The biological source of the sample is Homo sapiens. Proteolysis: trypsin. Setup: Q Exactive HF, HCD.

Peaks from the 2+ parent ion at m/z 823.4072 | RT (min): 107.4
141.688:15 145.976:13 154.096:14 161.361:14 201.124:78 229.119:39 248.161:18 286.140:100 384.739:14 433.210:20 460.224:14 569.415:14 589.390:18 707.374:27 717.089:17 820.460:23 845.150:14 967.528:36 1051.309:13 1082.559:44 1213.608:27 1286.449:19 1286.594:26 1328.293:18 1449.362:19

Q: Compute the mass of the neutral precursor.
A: That works out to 1644.800 Da: (m/z − 1.00728) × 2.

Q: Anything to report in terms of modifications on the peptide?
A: Yes. The peptide carries the following: carbamidomethylation on C9.

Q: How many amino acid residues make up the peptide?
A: 14 residues long.

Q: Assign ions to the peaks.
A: {"248.16": "y2 +TK", "707.37": "y6", "820.46": "y7 +I", "967.53": "y8 +F", "1082.56": "y9 +D", "1213.61": "y10 +M", "229.12": "b2 +DL", "286.14": "b3 +G", "433.21": "b4 +F", "201.12": "a2", "460.22": "int. C(+57.02)SLV"}

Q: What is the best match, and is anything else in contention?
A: {"DLGFMDFIC(+57.02)SLVTK": 0.99}